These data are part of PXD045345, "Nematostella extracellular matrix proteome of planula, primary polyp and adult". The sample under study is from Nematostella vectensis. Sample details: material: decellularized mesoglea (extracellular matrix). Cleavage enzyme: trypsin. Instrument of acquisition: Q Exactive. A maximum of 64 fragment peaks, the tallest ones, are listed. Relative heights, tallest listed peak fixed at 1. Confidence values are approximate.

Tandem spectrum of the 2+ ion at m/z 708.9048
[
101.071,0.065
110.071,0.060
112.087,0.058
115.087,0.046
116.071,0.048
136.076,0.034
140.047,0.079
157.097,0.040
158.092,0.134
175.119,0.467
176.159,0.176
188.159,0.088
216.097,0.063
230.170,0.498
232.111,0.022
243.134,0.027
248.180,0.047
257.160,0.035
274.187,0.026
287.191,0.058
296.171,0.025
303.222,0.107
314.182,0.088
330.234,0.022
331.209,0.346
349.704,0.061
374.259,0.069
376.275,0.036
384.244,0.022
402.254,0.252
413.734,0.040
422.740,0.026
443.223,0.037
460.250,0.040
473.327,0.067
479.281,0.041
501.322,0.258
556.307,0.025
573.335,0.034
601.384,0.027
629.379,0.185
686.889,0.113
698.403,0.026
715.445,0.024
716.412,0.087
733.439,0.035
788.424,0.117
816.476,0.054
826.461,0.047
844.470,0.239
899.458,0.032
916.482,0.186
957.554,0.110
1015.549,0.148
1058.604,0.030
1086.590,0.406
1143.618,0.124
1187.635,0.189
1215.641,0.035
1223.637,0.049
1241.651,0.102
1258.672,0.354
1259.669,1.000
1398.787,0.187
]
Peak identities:
* 175.119 = y1 +R
* 274.187 = y2 +V
* 331.209 = y3 +G
* 460.250 = y4 +E
* 573.335 = y5 +L
* 788.424 = y7 +SQ
* 916.482 = y8 +Q
* 1015.549 = y9 +V
* 402.254 = b2 +[TMT6plex]-TA
* 501.322 = b3 +V
* 629.379 = b4 +Q
* 716.412 = b5 +S
* 844.470 = b6 +Q
* 957.554 = b7 +L
* 1086.590 = b8 +E
* 1143.618 = b9 +G
* 158.092 = y1-NH3
* 257.160 = y2-NH3
* 314.182 = y3-NH3
* 443.223 = y4-NH3
* 556.307 = y5-NH3
* 899.458 = y8-NH3
* 384.244 = b2-H2O
* 698.403 = b5-H2O
* 826.461 = b6-H2O
* 303.222 = a1
* 374.259 = a2
* 473.327 = a3
* 601.384 = a4
* 816.476 = a6
* 1058.604 = a8
* 157.097 = int GV
* 216.097 = int QS
* 243.134 = int LE
* 101.071 = immonium Q
* 112.087 = immonium R-NH3
* 230.170 = cleaved tag
Putative peptide: [TMT6plex]-TAVQSQLEGVR
Confidence: confident
Alternatives: none
Monoisotopic mass: 1415.7935 Da | Explained intensity: 60% | Protein: Uncharacterized protein (NEMVEDRAFT_v1g10193, A7SSX1) | Species: Nematostella vectensis | Measured neutral mass: 1415.795 Da | Residues whose order the peaks leave open: T1-A2